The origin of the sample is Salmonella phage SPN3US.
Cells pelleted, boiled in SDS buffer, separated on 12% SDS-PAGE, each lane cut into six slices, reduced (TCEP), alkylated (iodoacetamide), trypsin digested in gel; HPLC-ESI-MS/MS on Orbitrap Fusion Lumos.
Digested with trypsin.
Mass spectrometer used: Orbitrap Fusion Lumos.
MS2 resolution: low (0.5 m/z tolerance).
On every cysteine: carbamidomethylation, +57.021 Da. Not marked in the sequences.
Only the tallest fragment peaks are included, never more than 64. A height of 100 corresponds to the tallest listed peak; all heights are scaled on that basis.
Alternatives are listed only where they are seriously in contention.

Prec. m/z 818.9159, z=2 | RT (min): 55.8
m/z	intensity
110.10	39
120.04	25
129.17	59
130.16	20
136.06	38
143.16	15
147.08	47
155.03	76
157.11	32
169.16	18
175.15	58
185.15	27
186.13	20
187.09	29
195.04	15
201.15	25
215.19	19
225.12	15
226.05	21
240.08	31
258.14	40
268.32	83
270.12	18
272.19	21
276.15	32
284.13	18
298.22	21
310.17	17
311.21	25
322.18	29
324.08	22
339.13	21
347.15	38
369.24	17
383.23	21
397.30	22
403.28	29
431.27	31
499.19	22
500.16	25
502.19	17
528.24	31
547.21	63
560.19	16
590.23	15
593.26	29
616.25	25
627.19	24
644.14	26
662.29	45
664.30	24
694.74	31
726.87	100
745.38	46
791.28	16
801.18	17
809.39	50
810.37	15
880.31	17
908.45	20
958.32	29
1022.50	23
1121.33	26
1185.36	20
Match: IAPGLYNVM[+15.9949]N[+0.9840]SIAEK (confident, 99%)
Modified residues: oxidation on M9 and deamidation on N10
Elemental formula: C72H117N17O24S
Mass error: -0.3 ppm
Explained intensity: 37%
Measured neutral mass: 1635.817 Da
Order not shown by the fragments: I1-A2, P3-G4, S11-I12
Peak annotations: 147.08 y1, 276.15 y2, 347.15 y3, 547.21 y5, 662.29 y6, 809.39 y7, 908.45 y8, 1022.50 y9, 593.26 y10++, 726.87 y13++, 185.15 b2, 339.13 b4, 129.17 y1-H2O, 258.14 y2-H2O, 791.28 y7-H2O, 157.11 a2, 311.21 a4, 136.06 immonium Y